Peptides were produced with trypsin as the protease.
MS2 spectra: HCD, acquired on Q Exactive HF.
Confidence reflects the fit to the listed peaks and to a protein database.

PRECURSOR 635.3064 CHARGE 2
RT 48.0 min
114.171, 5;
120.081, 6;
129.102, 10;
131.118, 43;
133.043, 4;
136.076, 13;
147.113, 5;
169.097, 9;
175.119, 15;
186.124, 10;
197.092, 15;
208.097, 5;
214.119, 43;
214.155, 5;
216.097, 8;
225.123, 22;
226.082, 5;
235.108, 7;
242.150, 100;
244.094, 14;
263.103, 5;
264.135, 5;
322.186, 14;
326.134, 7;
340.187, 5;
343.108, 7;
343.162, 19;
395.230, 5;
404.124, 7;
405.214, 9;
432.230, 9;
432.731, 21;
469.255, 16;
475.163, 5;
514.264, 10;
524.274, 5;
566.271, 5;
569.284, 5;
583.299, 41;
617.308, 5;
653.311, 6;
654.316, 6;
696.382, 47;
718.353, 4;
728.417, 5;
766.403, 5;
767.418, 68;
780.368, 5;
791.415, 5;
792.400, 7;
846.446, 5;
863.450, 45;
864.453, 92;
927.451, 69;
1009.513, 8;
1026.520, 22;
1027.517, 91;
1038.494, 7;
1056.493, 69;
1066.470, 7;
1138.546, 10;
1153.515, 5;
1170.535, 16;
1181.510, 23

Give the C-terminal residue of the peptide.
Arginine, written R.

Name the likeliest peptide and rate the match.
{"VNEC(cam)ALNFFR": "very strong"}

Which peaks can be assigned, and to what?
ion	m/z
imm(F)	120.081
imm(C(cam))	133.043
y1	175.119
a2	186.124
b2-17	197.092
b2	214.119
int. NE-28	216.097
int. NE-18	226.082
int. NE	244.094
y2	322.186
b3-17	326.134
b3	343.162
int. NEC(cam)	404.124
y3	469.255
int. NEC(cam)A	475.163
y4-17	566.271
y4	583.299
y5	696.382
y6	767.418
y7	927.451
y8	1056.493
y9-17	1153.515
y9	1170.535
Probably co-isolated: LQYPLEEFTK, charge 2, m/z 634.33; its peaks: y1 147.113, b2 242.150, y3 395.230, b3 405.214, y4 524.274, y5 653.311, y6 766.403, y7 863.450, y8 1026.520